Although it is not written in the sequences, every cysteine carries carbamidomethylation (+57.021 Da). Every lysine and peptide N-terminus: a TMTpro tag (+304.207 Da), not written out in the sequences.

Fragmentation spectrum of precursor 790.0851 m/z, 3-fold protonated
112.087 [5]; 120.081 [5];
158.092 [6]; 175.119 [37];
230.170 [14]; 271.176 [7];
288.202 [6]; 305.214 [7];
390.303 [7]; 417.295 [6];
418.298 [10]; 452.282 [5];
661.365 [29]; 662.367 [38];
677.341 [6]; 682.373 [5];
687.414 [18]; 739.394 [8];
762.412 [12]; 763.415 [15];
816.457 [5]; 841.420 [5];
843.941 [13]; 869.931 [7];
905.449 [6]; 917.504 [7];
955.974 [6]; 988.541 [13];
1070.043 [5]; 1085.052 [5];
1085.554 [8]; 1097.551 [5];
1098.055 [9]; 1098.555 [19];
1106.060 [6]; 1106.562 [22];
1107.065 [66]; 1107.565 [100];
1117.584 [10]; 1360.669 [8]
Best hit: FTEGLRNEEATEGATAVLR [0.99]
Elemental formula: C95[13C]7H167N27[15N]2O35
Intensity explained: 33%
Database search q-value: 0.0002
Source protein: Obscurin (OBSCN, Q5VST9)
Position in protein: 3628-3646
Observed mass: 2367.233 Da
Peaks accounted for:
112.087 [5] "Imm-R-17"; 120.081 [5] "Imm-F";
158.092 [6] "y1-17"; 175.119 [37] "y1";
230.170 [14] "?"; 271.176 [7] "y2-17";
288.202 [6] "y2"; 305.214 [7] "whole tag";
390.303 [7] "?"; 417.295 [6] "?";
418.298 [10] "?"; 452.282 [5] "b1";
661.365 [29] "?"; 662.367 [38] "?";
677.341 [6] "?"; 682.373 [5] "b3";
687.414 [18] "y7"; 739.394 [8] "b4";
762.412 [12] "?"; 763.415 [15] "?";
816.457 [5] "y8"; 841.420 [5] "b12^2";
843.941 [13] "y16^2"; 869.931 [7] "b13^2";
905.449 [6] "b14^2"; 917.504 [7] "y9";
955.974 [6] "b15^2"; 988.541 [13] "y10";
1070.043 [5] "?"; 1085.052 [5] "?";
1085.554 [8] "?"; 1097.551 [5] "?";
1098.055 [9] "?"; 1098.555 [19] "?";
1106.060 [6] "?"; 1106.562 [22] "?";
1107.065 [66] "?"; 1107.565 [100] "?";
1117.584 [10] "y11"; 1360.669 [8] "y13"

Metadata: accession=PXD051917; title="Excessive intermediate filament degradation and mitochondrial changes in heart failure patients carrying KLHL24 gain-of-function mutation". The sample was prepared from Homo sapiens. Protein cleavage by trypsin. The peptide ions were fragmented by HCD; the mass spectrometer was Orbitrap Exploris 480.